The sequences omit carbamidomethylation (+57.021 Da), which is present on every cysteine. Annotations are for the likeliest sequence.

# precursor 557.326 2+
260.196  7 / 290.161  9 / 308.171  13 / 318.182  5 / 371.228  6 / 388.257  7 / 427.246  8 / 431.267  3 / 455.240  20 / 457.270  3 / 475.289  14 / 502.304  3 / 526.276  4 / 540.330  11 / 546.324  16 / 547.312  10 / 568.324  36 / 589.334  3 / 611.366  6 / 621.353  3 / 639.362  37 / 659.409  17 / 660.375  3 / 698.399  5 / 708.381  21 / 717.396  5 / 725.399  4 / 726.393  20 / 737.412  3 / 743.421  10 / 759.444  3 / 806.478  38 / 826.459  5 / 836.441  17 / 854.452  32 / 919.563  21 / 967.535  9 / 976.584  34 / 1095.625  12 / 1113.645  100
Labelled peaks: 260.196: y2 | 388.257: y3 | 475.289: y4 | 546.324: y5 | 659.409: y6 | 806.478: y7 | 919.563: y8 | 976.584: y9 | 308.171: b3 | 455.240: b4 | 568.324: b5 | 639.362: b6 | 726.393: b7 | 854.452: b8 | 967.535: b9 | 371.228: y3-17 | 290.161: b3-18 | 621.353: b6-18 | 708.381: b7-18 | 836.441: b8-18 | 427.246: a4 | 540.330: a5 | 611.366: a6 | 698.399: a7 | 826.459: a8 | 1113.645: precursor | 318.182: internal-GIF | 431.267: internal-GIFL
Ranking:
1. HGIFLASQLK (prob. 99%)
Modifications: none
Formula: C52H84N14O13
Theoretical neutral mass: 1112.6342 Da
Explained intensity: 89%
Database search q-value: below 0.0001
Neutral mass: 1112.637 Da
Residues the ladder does not order: none

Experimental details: Species of origin: Adineta vaga. Digested with trypsin. Instrument | timsTOF Pro.